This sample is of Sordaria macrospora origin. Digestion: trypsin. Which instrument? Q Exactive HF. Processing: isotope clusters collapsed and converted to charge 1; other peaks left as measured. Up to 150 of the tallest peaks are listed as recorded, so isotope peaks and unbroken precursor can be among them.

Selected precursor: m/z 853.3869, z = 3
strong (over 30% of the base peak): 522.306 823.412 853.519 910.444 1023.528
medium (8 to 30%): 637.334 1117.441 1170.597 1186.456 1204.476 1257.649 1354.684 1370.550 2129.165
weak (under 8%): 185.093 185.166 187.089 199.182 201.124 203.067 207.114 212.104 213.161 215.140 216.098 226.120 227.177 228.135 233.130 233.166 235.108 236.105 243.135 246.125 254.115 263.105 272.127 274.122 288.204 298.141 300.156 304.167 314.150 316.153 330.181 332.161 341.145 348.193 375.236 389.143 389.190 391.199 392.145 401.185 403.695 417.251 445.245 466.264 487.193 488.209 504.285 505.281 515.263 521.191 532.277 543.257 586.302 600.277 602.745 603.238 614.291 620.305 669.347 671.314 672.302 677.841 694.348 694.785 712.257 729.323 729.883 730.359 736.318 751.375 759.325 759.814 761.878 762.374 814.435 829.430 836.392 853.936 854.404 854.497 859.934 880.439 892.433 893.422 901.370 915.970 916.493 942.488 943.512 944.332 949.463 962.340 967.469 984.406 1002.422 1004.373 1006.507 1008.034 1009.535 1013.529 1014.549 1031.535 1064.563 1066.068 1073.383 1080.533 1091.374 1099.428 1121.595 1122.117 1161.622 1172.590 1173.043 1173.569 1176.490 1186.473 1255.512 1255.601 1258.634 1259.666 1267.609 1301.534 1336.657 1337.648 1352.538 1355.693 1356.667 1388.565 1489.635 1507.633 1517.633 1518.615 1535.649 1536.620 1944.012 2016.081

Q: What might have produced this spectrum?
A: IEYHADD(+57.02)TDSPSFLSWDFSLR
Assignment confidence: 0.85
Other candidates: anything else (0.15)

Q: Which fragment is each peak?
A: y2 = 288.204; y3 = 375.236; y4 = 522.306; y5 = 637.334; y6 = 823.412; y7 = 910.444; y8 = 1023.528; y9 = 1170.597; y11 = 1354.684; y11++ = 677.841; b2 = 243.135; b4 = 543.257; b5 = 614.291; b6 = 729.323; b7 = 901.370; b8 = 1002.422; b9 = 1117.441; b10 = 1204.476; b10++ = 602.745; b11 = 1301.534; b12 = 1388.565; b12++ = 694.785; y4-NH3 = 505.281; y5-NH3 = 620.305; y6-NH3++ = 403.695; y7-H2O = 892.433; y7-NH3 = 893.422; y8-NH3 = 1006.507; y11-NH3 = 1337.648; b8-H2O = 984.406; b9-H2O = 1099.428; b10-H2O = 1186.473; b12-H2O = 1370.550; b13-H2O = 1517.633; a2 = 215.140; a4 = 515.263; a5 = 586.302; a10 = 1176.490; int. SP = 185.093; int. LS = 201.124; int. DS = 203.067; int. SF-CO = 207.114; int. SF = 235.108; int. SW-CO = 246.125; int. SPS-H2O = 254.115; int. DF = 263.105; int. SPS = 272.127; int. SW = 274.122; int. PSF-H2O = 314.150; int. SFL-H2O = 330.181; int. PSF = 332.161; int. SFL = 348.193; int. PSFL = 445.245; int. YHAD = 487.193; int. PSFLS = 532.277; y11 iso1 = 1355.693

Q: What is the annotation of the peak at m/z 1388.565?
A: The ion b12 accounts for m/z 1388.565: the first 12 residues (IEYHADDTDSPS), charge 1+.

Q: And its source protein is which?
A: Biotin carboxylase (SMACR_09567, A0A8S8ZG96), residues 1112 to 1132.

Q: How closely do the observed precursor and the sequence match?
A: -0.3 ppm, based on a calculated m/z of 853.3872.

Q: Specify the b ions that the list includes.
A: b2, b4, b5, b6, b7, b8, b9, b10, b11 and b12.